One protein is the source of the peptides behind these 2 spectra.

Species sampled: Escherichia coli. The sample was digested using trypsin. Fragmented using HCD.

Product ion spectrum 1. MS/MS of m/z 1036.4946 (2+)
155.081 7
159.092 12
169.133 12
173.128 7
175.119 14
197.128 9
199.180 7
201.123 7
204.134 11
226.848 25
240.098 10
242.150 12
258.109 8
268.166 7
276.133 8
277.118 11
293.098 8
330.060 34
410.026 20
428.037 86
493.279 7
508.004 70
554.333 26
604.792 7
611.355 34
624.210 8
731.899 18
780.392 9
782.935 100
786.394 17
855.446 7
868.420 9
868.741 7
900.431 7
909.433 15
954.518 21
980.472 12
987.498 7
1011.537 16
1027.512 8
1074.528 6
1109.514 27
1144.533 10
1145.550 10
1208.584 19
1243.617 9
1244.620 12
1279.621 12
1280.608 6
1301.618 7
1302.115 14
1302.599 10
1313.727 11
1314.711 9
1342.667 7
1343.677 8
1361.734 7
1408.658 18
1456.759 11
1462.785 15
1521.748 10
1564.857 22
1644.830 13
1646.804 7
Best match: HEIISEAEAEVAEIQEQF
Reliability: near certain
Peaks accounted for:
155.081 7 ?
159.092 12 ?
169.133 12 ?
173.128 7 ?
175.119 14 ?
197.128 9 ?
199.180 7 ?
201.123 7 ?
204.134 11 ?
226.848 25 ?
240.098 10 ?
242.150 12 ?
258.109 8 ?
268.166 7 ?
276.133 8 y2-18
277.118 11 y2-17
293.098 8 ?
330.060 34 ?
410.026 20 ?
428.037 86 ?
493.279 7 b4
508.004 70 ?
554.333 26 ?
604.792 7 b11^2
611.355 34 ?
624.210 8 ?
731.899 18 ?
780.392 9 b7
782.935 100 ?
786.394 17 ?
855.446 7 ?
868.420 9 ?
868.741 7 ?
900.431 7 ?
909.433 15 b8
954.518 21 ?
980.472 12 b9
987.498 7 ?
1011.537 16 ?
1027.512 8 ?
1074.528 6 ?
1109.514 27 b10
1144.533 10 ?
1145.550 10 y10-18
1208.584 19 b11
1243.617 9 ?
1244.620 12 ?
1279.621 12 b12
1280.608 6 ?
1301.618 7 ?
1302.115 14 ?
1302.599 10 ?
1313.727 11 ?
1314.711 9 ?
1342.667 7 ?
1343.677 8 ?
1361.734 7 ?
1408.658 18 b13
1456.759 11 ?
1462.785 15 ?
1521.748 10 b14
1564.857 22 ?
1644.830 13 ?
1646.804 7 ?

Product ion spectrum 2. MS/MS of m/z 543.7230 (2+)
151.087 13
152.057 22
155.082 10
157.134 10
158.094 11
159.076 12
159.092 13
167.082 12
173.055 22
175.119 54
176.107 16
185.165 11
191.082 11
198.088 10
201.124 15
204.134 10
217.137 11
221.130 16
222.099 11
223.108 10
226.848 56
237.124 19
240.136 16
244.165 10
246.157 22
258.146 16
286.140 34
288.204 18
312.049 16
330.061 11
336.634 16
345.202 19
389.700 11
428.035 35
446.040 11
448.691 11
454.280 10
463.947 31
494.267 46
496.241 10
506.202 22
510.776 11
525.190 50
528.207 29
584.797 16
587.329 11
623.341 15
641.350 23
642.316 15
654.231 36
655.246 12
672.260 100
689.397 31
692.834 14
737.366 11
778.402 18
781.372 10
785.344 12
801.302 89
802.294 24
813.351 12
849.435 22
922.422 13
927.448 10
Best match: DGLFC(+305.07)AR
Reliability: very likely
Peaks accounted for:
151.087 13 ?
152.057 22 ?
155.082 10 ?
157.134 10 ?
158.094 11 y1-17
159.076 12 ?
159.092 13 ?
167.082 12 ?
173.055 22 b2
175.119 54 y1
176.107 16 ?
185.165 11 ?
191.082 11 ?
198.088 10 ?
201.124 15 ?
204.134 10 ?
217.137 11 ?
221.130 16 ?
222.099 11 ?
223.108 10 ?
226.848 56 ?
237.124 19 ?
240.136 16 ?
244.165 10 ?
246.157 22 y2
258.146 16 a3
286.140 34 b3
288.204 18 ?
312.049 16 ?
330.061 11 ?
336.634 16 ?
345.202 19 ?
389.700 11 ?
428.035 35 ?
446.040 11 ?
448.691 11 ?
454.280 10 ?
463.947 31 ?
494.267 46 ?
496.241 10 ?
506.202 22 ?
510.776 11 ?
525.190 50 ?
528.207 29 ?
584.797 16 ?
587.329 11 ?
623.341 15 ?
641.350 23 ?
642.316 15 ?
654.231 36 y3
655.246 12 ?
672.260 100 ?
689.397 31 ?
692.834 14 ?
737.366 11 ?
778.402 18 ?
781.372 10 ?
785.344 12 ?
801.302 89 y4
802.294 24 ?
813.351 12 ?
849.435 22 ?
922.422 13 ?
927.448 10 ?

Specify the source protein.
DNA-directed RNA polymerase subunit beta' (rpoC, P0A8T8).

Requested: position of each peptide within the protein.
DGLFCAR (54-60), HEIISEAEAEVAEIQEQF (651-668).

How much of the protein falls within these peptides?
Coverage = 25/1407 residues = 2%.